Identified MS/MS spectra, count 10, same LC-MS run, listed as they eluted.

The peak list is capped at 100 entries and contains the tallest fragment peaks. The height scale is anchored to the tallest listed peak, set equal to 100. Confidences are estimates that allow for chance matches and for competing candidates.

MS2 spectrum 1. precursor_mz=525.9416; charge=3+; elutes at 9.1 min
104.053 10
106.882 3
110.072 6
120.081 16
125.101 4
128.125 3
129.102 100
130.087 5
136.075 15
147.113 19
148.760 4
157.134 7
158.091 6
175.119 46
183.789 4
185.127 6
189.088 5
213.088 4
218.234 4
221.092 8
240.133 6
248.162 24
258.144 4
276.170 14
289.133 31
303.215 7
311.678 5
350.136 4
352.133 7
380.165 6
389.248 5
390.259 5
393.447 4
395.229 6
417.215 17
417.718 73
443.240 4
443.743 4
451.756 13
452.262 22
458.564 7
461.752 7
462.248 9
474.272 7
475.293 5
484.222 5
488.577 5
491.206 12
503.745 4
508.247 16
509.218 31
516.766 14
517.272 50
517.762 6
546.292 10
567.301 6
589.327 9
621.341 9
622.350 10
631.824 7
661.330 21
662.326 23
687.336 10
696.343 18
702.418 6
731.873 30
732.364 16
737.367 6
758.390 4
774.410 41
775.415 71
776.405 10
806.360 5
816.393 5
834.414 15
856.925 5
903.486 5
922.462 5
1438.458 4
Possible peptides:
#1 LAEEKAKAEAQMEK (confidence 0.90)
Monoisotopic mass: 1574.7974 Da
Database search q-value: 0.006
Matched peaks:
104.05 immonium M
129.10 y_1-H2O
130.09 y_1-NH3
147.11 y_1
157.13 a_2
185.13 b_2
258.14 y_2-H2O
567.30 y_10++
631.82 y_11++
687.34 y_12-H2O++
696.34 y_12++
731.87 y_13++
806.36 y_7

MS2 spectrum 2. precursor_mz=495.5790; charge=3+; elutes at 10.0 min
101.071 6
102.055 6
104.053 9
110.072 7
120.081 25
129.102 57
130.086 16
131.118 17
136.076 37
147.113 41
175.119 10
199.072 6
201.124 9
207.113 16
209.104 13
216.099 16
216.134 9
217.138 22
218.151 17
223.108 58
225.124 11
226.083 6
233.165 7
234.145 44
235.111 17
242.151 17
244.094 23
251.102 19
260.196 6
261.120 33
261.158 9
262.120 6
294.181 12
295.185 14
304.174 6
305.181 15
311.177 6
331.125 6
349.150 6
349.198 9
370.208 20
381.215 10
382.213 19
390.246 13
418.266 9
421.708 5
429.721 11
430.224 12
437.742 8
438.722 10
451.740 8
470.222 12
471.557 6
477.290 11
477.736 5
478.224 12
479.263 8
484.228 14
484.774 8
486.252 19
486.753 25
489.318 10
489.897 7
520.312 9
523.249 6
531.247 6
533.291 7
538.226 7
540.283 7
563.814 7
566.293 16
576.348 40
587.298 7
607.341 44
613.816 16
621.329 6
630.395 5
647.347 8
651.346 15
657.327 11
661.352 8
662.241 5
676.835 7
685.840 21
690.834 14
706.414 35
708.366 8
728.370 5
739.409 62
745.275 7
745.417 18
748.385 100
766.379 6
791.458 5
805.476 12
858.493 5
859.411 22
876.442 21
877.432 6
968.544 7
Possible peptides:
#1 NEDGTYVVSGSTKK (confidence 0.99)
Monoisotopic mass: 1483.7155 Da
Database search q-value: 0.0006
Matched peaks:
102.06 immonium E
129.10 y_1-H2O
130.09 y_1-NH3
136.08 immonium Y
147.11 y_1
216.10 a_2
226.08 b_2-H2O
244.09 b_2
304.17 y_6++
331.13 a_3
484.77 y_9++
489.90 precursor-NH3+++
520.31 y_5
563.81 y_11++
607.34 y_6
621.33 y_12++
662.24 b_6-H2O
676.84 y_13-H2O++
685.84 y_13++
706.41 y_7
805.48 y_8
968.54 y_9
Probable second peptide in the scan: SYYSVSKR, charge 2, m/z 495.26; its peaks: y_1 175.12, b_2 251.10, y_3 390.25, y_4 489.32, y_5 576.35, y_6 739.41

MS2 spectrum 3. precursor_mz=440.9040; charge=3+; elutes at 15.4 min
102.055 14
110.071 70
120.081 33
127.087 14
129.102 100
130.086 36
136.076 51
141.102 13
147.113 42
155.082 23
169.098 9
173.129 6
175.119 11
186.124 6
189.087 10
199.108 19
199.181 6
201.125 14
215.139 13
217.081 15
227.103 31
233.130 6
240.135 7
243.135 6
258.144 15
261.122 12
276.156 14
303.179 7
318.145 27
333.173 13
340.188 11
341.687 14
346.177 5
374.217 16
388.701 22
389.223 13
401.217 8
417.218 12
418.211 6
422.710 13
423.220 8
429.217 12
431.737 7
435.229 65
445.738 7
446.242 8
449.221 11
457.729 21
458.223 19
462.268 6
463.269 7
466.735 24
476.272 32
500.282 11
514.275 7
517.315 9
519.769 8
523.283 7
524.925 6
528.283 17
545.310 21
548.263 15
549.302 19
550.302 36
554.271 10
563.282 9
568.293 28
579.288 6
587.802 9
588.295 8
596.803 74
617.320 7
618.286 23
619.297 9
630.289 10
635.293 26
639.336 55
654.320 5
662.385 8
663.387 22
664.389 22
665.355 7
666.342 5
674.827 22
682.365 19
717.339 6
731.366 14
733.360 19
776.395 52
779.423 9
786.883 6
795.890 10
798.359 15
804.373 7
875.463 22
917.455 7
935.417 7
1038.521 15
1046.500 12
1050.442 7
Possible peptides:
#1 KGPYVHYSLEK (confidence 0.99)
Monoisotopic mass: 1319.6874 Da
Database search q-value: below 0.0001
Matched peaks:
102.06 immonium E
110.07 immonium H
127.09 GP-CO internal
129.10 y_1-H2O
130.09 y_1-NH3
136.08 immonium Y
147.11 y_1
155.08 GP internal
169.10 b_2-NH3
173.13 SL-CO internal
186.12 b_2
201.13 SL internal
215.14 LE-CO internal
233.13 PY-CO internal
243.14 LE internal
258.14 y_2-H2O
261.12 PY internal
276.16 y_2
318.15 GPY internal
333.17 b_6-NH3++
341.69 b_6++
388.70 y_6++
423.22 b_7++
429.22 b_4-NH3
435.23 precursor-NH3+++
446.24 b_4
457.73 b_8-H2O++
458.22 b_8-NH3++
466.74 b_8++
476.27 y_4
514.28 b_9-H2O++
517.32 a_5
519.77 y_8++
523.28 b_9++
528.28 b_5-NH3
545.31 b_5
568.29 y_9++
579.29 b_10-NH3++
587.80 b_10++
588.30 y_10-NH3++
596.80 y_10++
639.34 y_5
682.37 b_6
776.40 y_6
875.46 y_7
1038.52 y_8

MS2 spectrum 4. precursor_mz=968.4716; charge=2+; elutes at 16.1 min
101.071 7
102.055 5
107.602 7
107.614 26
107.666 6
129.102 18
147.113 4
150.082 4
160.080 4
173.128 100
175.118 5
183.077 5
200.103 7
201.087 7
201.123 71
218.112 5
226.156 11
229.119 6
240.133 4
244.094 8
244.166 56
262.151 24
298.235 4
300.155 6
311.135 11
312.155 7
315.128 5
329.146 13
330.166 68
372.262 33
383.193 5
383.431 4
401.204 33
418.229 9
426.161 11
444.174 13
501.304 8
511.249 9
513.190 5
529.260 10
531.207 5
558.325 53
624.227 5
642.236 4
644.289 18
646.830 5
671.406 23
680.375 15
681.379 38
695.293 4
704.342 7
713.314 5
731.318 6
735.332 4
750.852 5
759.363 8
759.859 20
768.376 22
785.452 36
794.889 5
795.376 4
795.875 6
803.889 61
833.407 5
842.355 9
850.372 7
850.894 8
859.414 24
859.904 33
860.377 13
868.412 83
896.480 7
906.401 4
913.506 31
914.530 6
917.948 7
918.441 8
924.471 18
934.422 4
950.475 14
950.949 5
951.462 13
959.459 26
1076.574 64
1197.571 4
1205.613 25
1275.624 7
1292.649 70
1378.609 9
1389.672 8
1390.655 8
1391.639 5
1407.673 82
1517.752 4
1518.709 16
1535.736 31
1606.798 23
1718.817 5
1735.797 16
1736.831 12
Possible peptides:
#1 TVEAQDSEYQNLGEKPK (confidence 0.99)
Monoisotopic mass: 1934.9222 Da
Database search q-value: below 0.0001
Matched peaks:
101.07 immonium Q
102.06 immonium E
129.10 y_1-H2O
147.11 y_1
173.13 a_2
183.08 EA-H2O internal
200.10 AQ internal
201.09 EA internal
201.12 b_2
226.16 y_2-H2O
229.12 VE internal
244.09 QD internal
244.17 y_2
300.16 VEA internal
311.14 EAQ-H2O internal
312.16 b_3-H2O
315.13 AQD internal
329.15 EAQ internal
330.17 b_3
372.26 y_3
383.19 b_4-H2O
401.20 b_4
444.17 EAQD internal
501.30 y_4
511.25 b_5-H2O
529.26 b_5
558.33 y_5
644.29 b_6
646.83 y_11++
671.41 y_6
704.34 y_12++
713.31 b_7-H2O
731.32 b_7
759.36 y_13-H2O++
759.86 y_13-NH3++
768.38 y_13++
785.45 y_7
794.89 y_14-H2O++
795.38 y_14-NH3++
795.88 y_14-NH3++ isotope
803.89 y_14++
842.36 b_8-H2O
859.41 y_15-H2O++
859.90 y_15-NH3++
868.41 y_15++
896.48 y_8-NH3
913.51 y_8
917.95 y_16++
959.46 precursor-H2O++
1076.57 y_9
1205.61 y_10
1275.62 y_11-NH3
1292.65 y_11
1378.61 b_12
1389.67 y_12-H2O
1390.66 y_12-NH3
1407.67 y_12
1518.71 y_13-NH3
1535.74 y_13
1735.80 y_15

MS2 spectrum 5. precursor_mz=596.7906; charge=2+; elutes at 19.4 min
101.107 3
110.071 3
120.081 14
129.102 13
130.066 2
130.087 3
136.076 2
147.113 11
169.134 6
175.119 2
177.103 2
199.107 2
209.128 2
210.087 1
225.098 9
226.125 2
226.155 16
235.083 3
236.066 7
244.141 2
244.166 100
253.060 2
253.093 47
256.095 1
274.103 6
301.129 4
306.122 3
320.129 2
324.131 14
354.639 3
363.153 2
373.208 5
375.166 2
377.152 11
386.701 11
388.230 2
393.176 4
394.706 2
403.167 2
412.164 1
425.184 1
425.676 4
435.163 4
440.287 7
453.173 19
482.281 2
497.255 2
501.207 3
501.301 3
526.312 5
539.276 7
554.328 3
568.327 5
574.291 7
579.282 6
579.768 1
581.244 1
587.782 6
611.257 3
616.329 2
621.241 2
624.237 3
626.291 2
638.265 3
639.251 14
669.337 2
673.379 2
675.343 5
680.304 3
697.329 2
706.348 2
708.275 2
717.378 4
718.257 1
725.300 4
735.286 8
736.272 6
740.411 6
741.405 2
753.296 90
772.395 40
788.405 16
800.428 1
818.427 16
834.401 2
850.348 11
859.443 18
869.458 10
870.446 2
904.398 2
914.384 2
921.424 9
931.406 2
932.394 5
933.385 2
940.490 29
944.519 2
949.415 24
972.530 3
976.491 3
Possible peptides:
#1 DHAEWNPVPK (confidence 0.99)
Monoisotopic mass: 1191.5673 Da
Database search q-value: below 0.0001
Matched peaks:
101.11 immonium K
110.07 immonium H
129.10 y_1-H2O
130.09 y_1-NH3
147.11 y_1
225.10 a_2
226.16 y_2-H2O
235.08 b_2-H2O
244.17 y_2
253.09 b_2
301.13 WN internal
306.12 b_3-H2O
320.13 b_5++
324.13 b_3
377.15 b_6++
425.68 b_7++
435.16 b_4-H2O
440.29 y_4
453.17 b_4
501.21 AEWN internal
539.28 y_9++
554.33 y_5
587.78 precursor-H2O++
611.26 a_5
621.24 b_5-H2O
639.25 b_5
725.30 a_6
735.29 b_6-H2O
736.27 b_6-NH3
740.41 y_6
753.30 b_6
850.35 b_7
869.46 y_7
921.42 a_8
931.41 b_8-H2O
932.39 b_8-NH3
940.49 y_8
949.42 b_8
Probable second peptide in the scan: ESGFPTGEGVGR, charge 2, m/z 596.78; its peaks: y_1 175.12, b_3 274.10, y_4 388.23, y_6 574.29, y_7 675.34, y_8 772.40, y_10 976.49

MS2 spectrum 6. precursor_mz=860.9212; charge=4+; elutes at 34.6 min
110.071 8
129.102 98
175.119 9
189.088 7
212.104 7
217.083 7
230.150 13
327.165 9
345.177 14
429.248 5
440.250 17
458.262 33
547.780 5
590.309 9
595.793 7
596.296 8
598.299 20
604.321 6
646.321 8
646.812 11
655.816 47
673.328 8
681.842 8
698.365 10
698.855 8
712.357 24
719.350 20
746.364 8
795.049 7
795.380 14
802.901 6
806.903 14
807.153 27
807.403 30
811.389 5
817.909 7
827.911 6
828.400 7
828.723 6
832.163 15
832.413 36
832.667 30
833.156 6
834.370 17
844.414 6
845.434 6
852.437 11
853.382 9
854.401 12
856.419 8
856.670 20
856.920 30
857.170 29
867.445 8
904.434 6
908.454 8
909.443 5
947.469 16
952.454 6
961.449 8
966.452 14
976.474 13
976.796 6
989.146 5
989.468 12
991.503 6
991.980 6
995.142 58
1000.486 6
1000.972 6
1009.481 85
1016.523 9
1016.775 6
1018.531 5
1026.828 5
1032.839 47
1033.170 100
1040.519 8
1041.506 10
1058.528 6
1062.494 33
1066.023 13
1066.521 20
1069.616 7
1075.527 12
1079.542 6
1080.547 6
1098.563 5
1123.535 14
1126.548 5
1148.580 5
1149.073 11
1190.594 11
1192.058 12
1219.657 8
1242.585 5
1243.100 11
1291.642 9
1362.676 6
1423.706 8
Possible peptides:
#1 DTKLGAEELTHDIPNVSEEATKDLDENGMIR (confidence 0.99)
Monoisotopic mass: 3439.6413 Da
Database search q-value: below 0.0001
Matched peaks:
110.07 immonium H
175.12 y_1
189.09 a_2
212.10 PN internal
217.08 b_2
230.15 TK internal
327.17 b_3-H2O
345.18 b_3
440.25 b_4-H2O
458.26 b_4
590.31 y_5
595.79 y_10++
596.30 y_10++ isotope
598.30 b_11++
646.32 y_11++
646.81 b_12-H2O++
655.82 b_12++
673.33 y_18+++
681.84 y_12++
712.36 b_13++
719.35 y_6
746.36 y_13++
795.05 y_21+++
795.38 y_21+++ isotope
806.90 y_29++++
807.15 y_29++++ isotope
807.40 y_29++++ 2nd isotope
817.91 b_15++
828.72 y_22+++
832.16 y_30++++
832.41 y_30++++ isotope
832.67 y_30++++ 2nd isotope
834.37 y_7
844.41 b_8
854.40 y_15++
856.42 precursor-H2O++++
856.67 precursor-NH3++++
856.92 precursor-NH3++++ isotope
857.17 precursor-NH3++++ 2nd isotope
867.45 b_16++
909.44 y_24+++
947.47 y_8
952.45 y_25+++
989.15 b_27+++
995.14 y_27+++
1000.49 y_18-H2O++
1000.97 y_18-NH3++
1009.48 y_18++
1032.84 y_28+++
1033.17 y_28+++ isotope
1040.52 b_10-H2O
1041.51 b_10-NH3
1058.53 b_10
1062.49 y_9
1066.02 y_19++
1066.52 b_20-H2O++
1075.53 b_20++
1123.54 y_20++
1190.59 y_10
1192.06 y_21++
1242.59 y_22++
1291.64 y_11
1362.68 y_12
1423.71 b_13

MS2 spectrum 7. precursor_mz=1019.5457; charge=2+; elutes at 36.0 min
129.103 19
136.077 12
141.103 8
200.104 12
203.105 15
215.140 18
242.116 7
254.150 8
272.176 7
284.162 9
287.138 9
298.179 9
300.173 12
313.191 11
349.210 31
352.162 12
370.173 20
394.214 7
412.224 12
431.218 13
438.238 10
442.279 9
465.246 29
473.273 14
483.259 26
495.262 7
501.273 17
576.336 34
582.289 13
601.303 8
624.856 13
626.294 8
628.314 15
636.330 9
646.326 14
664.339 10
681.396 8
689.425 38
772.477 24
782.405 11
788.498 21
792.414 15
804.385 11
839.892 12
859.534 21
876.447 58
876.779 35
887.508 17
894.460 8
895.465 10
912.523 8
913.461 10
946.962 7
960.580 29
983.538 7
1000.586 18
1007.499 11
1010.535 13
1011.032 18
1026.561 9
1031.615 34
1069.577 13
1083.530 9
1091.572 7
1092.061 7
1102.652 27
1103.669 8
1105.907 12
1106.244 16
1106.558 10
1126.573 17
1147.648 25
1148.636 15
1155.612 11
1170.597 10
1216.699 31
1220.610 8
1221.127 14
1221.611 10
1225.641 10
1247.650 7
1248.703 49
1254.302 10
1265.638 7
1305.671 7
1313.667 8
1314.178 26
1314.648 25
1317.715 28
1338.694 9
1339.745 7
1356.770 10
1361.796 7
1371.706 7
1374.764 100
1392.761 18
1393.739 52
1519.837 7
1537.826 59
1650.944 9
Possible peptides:
#1 GAASTLYGTNAATAVINITTK (confidence 0.99)
Monoisotopic mass: 2037.0742 Da
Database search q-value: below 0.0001
Matched peaks:
129.10 y_1-H2O
136.08 immonium Y
200.10 b_3
287.14 b_4
349.21 y_3
370.17 b_5-H2O
473.27 a_6
483.26 b_6-H2O
501.27 b_6
576.34 y_5
646.33 b_7-H2O
664.34 b_7
689.43 y_6
788.50 y_7
804.39 b_9-H2O
859.53 y_8
960.58 y_9
1007.50 b_11
1010.54 precursor-H2O++
1011.03 precursor-NH3++
1031.62 y_10
1102.65 y_11
1216.70 y_12
1356.77 y_14-H2O
1374.76 y_14
1519.84 y_15-H2O
1537.83 y_15
1650.94 y_16

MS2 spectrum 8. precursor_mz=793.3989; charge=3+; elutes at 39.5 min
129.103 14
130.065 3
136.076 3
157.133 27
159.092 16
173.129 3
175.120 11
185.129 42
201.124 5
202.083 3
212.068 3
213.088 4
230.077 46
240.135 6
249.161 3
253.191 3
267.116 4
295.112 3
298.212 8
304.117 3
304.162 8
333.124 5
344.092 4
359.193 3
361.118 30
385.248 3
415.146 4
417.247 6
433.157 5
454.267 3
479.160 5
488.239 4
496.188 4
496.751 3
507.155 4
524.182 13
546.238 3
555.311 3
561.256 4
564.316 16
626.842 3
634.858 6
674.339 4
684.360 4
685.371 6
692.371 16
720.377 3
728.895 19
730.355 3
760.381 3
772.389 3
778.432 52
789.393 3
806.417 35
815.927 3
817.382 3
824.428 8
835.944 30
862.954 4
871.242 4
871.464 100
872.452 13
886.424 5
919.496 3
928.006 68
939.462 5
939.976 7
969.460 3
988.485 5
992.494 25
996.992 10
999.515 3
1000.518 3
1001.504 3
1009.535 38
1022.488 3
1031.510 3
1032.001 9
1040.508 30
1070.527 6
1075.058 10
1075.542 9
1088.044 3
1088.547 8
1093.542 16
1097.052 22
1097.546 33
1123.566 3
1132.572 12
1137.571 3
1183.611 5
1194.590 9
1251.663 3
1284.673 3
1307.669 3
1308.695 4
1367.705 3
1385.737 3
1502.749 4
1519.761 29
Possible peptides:
#1 DNMYIADVSTPAQMFHILRR (confidence 0.99)
Monoisotopic mass: 2377.1671 Da
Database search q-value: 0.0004
Matched peaks:
136.08 immonium Y
157.13 IA-CO internal
175.12 y_1
185.13 IA internal
202.08 a_2
212.07 b_2-H2O
230.08 b_2
267.12 MY-CO internal
295.11 MY internal
333.12 a_3
344.09 b_3-NH3
361.12 b_3
496.19 a_4
507.16 b_4-NH3
524.18 b_4
634.86 y_10++
720.38 y_12-NH3++
728.90 y_12++
778.43 y_13++
835.94 y_14++
862.95 y_15-NH3++
871.46 y_15++
919.50 y_16-NH3++
928.01 y_16++
1009.54 y_17++
1075.06 y_18++
1123.57 y_19-NH3++

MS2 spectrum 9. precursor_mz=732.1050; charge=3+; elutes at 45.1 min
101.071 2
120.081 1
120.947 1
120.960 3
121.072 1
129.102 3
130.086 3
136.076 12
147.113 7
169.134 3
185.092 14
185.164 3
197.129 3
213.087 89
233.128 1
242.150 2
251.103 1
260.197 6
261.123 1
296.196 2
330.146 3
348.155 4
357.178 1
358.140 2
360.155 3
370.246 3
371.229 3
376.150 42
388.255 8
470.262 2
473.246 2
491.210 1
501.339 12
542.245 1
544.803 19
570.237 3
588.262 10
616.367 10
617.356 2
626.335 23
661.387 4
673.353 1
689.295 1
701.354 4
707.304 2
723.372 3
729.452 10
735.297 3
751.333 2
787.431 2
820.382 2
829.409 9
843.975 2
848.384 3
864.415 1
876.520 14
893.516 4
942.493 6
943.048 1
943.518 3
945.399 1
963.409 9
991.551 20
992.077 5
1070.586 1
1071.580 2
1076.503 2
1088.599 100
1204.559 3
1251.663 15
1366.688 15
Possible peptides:
#1 VLPVVITVFKDKSFDFIVK (confidence 0.90)
Monoisotopic mass: 2193.2813 Da
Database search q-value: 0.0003
Matched peaks:
120.08 immonium F
129.10 y_1-H2O
130.09 y_1-NH3
147.11 y_1
185.16 a_2
661.39 y_17+++
787.43 y_13++
843.98 y_14++
893.52 y_15++
943.05 y_16++

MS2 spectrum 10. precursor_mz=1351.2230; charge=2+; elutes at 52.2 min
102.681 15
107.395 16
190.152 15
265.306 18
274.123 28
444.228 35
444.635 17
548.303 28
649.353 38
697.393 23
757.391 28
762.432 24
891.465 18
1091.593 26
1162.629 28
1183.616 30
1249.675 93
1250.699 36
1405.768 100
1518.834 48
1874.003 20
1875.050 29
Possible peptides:
#1 AMAIGLAEAGANIIGVSASLELTGSSVAK (confidence 0.90)
Monoisotopic mass: 2700.4368 Da
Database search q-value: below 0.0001
Matched peaks:
274.12 b_3
444.23 b_5
548.30 y_6
649.35 y_7
757.39 b_8
762.43 y_8
891.47 y_9
1091.59 y_11
1162.63 y_12
1183.62 b_13
1249.68 y_13
1405.77 y_15
1518.83 y_16
1874.00 y_20

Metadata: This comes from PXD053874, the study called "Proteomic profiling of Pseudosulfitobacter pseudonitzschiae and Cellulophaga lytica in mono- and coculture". Organisms in this study: Cellulophaga lytica and Pseudosulfitobacter pseudonitzschiae. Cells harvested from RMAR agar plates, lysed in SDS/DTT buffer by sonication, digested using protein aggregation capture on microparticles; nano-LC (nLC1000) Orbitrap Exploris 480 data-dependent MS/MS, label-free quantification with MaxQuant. Recorded for this sample: material: cells from agar colonies; medium: RMAR agar (1.2% agar). The protease here was trypsin. Note that the data were acquired on Orbitrap Exploris 480 with HCD fragmentation.